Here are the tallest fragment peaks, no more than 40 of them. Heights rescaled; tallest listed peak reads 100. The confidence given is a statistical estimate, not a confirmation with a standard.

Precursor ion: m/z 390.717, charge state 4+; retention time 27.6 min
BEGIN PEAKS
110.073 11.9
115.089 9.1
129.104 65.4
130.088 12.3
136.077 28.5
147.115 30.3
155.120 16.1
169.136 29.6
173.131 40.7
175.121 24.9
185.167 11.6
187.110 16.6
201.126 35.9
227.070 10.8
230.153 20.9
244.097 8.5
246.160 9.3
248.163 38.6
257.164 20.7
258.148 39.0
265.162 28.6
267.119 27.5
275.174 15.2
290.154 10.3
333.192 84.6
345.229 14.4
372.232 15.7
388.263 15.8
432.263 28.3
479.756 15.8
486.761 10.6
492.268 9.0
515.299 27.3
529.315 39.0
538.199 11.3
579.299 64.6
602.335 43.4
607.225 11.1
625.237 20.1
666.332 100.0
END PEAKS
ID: TKADQDKLSNAIQK
ID confidence: 0.90
Mods: none
Calculated mass: 1558.8315 Da
Share of listed intensity explained: 19%
Backbone bonds with an ion: 4 of 13
Measured neutral mass: 1558.839 Da
What each peak is:
- y1-H2O, 129.104
- y2-NH3, 258.148
- y1, 147.115
- b2, 230.153
- y3, 388.263
- y2, 275.174
- y1-NH3, 130.088

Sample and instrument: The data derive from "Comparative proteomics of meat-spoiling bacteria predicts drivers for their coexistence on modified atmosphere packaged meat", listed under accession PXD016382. Proteolysis: trypsin. Acquired on Q Exactive HF-X with HCD.